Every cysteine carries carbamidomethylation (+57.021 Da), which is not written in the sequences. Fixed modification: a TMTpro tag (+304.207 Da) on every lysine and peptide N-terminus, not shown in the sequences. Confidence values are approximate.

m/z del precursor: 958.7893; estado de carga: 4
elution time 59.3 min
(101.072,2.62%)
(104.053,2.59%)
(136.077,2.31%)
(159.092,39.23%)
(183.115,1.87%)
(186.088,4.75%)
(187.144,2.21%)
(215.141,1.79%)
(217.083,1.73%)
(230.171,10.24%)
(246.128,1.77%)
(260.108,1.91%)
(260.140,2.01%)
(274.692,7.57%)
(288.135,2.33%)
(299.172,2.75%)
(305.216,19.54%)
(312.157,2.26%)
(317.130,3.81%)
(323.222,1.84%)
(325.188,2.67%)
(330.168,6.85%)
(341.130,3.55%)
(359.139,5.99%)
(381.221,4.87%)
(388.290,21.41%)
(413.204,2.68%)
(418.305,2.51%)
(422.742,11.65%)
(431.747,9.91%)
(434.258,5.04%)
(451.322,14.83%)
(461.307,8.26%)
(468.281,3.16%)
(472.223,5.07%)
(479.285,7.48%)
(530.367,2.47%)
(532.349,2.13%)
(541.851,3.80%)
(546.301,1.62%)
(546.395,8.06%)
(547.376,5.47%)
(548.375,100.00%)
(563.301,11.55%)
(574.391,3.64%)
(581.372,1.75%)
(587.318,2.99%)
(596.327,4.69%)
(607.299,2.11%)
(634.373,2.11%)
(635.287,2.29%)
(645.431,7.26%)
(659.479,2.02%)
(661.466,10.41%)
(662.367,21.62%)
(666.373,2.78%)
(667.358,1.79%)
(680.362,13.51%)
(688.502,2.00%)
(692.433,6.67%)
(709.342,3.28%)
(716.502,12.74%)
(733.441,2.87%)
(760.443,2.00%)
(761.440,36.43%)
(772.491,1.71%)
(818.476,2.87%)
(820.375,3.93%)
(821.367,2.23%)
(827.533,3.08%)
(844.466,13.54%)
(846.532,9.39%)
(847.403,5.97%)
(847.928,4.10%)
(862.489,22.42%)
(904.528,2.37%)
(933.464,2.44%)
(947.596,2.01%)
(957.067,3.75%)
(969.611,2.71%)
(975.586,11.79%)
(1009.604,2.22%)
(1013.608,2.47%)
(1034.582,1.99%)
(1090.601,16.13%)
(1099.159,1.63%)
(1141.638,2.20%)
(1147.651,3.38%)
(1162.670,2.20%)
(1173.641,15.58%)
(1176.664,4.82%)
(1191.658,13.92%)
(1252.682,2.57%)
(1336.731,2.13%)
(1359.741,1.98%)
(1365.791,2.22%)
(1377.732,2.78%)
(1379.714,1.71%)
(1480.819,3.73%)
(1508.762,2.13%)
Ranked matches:
  EEVVTIDTWMQGLLKPTCLYGQLPK	secure, 99%
Mods: only the fixed ones | Formula: C156[13C]21H286N34[15N]6O48S2 | Monoisotopic mass: 3831.1136 Da | Mass error: +3.8 ppm | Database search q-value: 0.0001
Assigned peaks: 548.375: y2 | 159.092: immonium W | 761.440: b4 | 862.489: b5 | 662.367: b3 | 305.216: tag ion | 1090.601: b7 | 1173.641: b8-H2O | 451.322: y1 | 1191.658: b8 | 716.502: GLLK internal | 563.301: b2 | 661.466: y3 | 846.532: y5 | 546.395: LK internal | 274.692: y2^2 | 330.168: TID internal | 359.139: PTC internal | 472.223: PTCL internal | 434.258: b1 | 1176.664: b15^2 | 186.088: QG internal | 317.130: MQG internal | 957.067: y11^2 | 1480.819: y10 | 341.130: PTC-H2O internal | 733.441: a4 | 1377.732: b9 | 299.172: QGL internal | 101.072: immonium Q | 104.053: immonium M | 530.367: y2-H2O | 1013.608: y12^2 | 288.135: TW internal | 136.077: immonium Y | 635.287: PTCLY internal | 312.157: TID-H2O internal | 1009.604: y6 | 187.144: TI-CO internal | 1508.762: b10 | 634.373: a3 | 659.479: LLK internal | 260.140: TW-CO internal | 260.108: MQ internal | 215.141: TI internal | 217.083: DT internal | 772.491: y4-NH3

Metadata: The origin of the sample is Mus musculus. Protease: trypsin. Instrument for these spectra: Orbitrap Fusion Lumos.